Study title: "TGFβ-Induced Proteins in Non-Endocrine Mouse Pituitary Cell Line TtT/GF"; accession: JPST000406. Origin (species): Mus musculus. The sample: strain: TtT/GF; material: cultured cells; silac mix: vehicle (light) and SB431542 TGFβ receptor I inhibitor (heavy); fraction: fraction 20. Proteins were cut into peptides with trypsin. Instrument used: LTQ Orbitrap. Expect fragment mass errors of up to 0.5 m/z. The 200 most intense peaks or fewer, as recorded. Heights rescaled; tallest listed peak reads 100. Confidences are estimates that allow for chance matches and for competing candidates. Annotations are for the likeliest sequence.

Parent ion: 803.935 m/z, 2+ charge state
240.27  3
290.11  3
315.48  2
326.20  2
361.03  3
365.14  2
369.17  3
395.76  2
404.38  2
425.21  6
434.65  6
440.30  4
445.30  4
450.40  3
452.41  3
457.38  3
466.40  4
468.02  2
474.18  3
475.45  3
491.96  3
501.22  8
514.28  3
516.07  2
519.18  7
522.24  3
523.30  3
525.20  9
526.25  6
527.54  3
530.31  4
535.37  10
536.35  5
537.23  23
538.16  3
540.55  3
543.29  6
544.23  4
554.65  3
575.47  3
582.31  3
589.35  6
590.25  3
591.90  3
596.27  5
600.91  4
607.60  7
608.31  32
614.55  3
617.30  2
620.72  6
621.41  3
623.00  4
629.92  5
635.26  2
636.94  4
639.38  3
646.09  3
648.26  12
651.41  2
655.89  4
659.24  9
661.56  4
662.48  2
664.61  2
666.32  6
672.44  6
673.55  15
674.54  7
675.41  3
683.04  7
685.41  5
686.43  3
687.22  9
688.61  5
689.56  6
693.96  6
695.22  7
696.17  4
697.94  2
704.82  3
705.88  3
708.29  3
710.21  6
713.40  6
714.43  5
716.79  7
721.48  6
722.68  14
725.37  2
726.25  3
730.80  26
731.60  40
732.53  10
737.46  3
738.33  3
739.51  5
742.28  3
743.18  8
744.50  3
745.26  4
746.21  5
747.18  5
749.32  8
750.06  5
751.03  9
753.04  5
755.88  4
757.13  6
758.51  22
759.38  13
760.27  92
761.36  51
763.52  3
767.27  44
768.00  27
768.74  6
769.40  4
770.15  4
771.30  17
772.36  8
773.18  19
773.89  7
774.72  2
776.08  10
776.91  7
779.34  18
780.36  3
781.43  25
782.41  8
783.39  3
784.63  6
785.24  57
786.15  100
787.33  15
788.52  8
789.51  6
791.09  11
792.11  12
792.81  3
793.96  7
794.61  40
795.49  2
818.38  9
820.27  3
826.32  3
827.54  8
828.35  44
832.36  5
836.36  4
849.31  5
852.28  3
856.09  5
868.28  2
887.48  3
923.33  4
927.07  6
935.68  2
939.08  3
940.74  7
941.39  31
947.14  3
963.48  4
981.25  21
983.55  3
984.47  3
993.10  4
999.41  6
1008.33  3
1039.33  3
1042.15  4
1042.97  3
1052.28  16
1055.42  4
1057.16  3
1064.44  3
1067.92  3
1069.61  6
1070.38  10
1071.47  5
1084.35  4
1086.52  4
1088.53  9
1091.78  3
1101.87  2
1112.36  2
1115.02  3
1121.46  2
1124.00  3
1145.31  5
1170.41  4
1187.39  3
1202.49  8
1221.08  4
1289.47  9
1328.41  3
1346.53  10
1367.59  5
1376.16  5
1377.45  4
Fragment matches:
537.23,y(5)
608.31,y(6) +A
771.30,y(7) +Y
828.35,y(8) +G
941.39,y(9) +I
1088.53,y(10) +F
1202.49,y(12) +GG
1289.47,y(13) +S
1346.53,y(14) +G
730.80,y(15)++ +L
519.18,b(6)
666.32,b(7) +F
779.34,b(8) +I
836.36,b(9) +G
999.41,b(10) +Y
1070.38,b(11) +A
1367.59,b(14) +PSL
648.26,b(7)-H2O
818.38,b(9)-H2O
290.11,a(3)
794.61,p-H2O++
538.16,y(5) iso1
772.36,y(7) iso1
780.36,b(8) iso1
Sequence: FLGSGGFIGYAPSLSK[Label:13C(6)]
Certainty: 0.99
Could also be: -
Modified residues: a heavy SILAC label on K16; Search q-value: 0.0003; Neutral mass: 1605.855 Da; Order not shown by the fragments: P12-L14, S15-K16